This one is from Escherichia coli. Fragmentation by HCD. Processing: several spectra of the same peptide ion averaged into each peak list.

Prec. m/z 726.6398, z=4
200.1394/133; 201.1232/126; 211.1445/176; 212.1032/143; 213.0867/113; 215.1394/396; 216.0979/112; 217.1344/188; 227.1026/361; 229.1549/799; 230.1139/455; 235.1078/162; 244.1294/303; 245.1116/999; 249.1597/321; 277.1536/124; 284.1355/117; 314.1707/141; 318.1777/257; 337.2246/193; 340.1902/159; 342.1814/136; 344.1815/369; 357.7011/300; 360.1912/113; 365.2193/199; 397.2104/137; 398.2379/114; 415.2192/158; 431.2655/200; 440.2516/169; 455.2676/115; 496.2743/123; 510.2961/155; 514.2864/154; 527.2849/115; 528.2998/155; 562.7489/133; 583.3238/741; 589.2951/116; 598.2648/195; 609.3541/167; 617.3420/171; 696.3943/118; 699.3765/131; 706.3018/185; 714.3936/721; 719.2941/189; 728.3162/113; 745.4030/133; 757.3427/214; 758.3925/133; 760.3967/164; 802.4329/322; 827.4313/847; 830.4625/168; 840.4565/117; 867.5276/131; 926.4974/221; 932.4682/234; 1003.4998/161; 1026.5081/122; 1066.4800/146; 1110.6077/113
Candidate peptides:
#1 LYGPTGIGVLYGKPELLEAMSPWLGGGK (0.90)
Elemental formula: C136H211N31O37S
Calculated mass: 2902.5303 Da
Share of listed intensity explained: 23%
Order not fixed by the main ion series: L1-Y2, G3-G6, I7-E18, M20-S21, G25-K28
Fragment assignments: {"318.1777": "y4", "431.2655": "y5", "617.3420": "y6", "714.3936": "y7", "357.7011": "y7^2", "932.4682": "y9", "1003.4998": "y10", "277.1536": "b2", "589.2951": "b6", "244.1294": "y3-NH3", "840.4565": "b9-H2O", "249.1597": "a2", "314.1707": "int(LEA)", "340.1902": "int(PEL)"}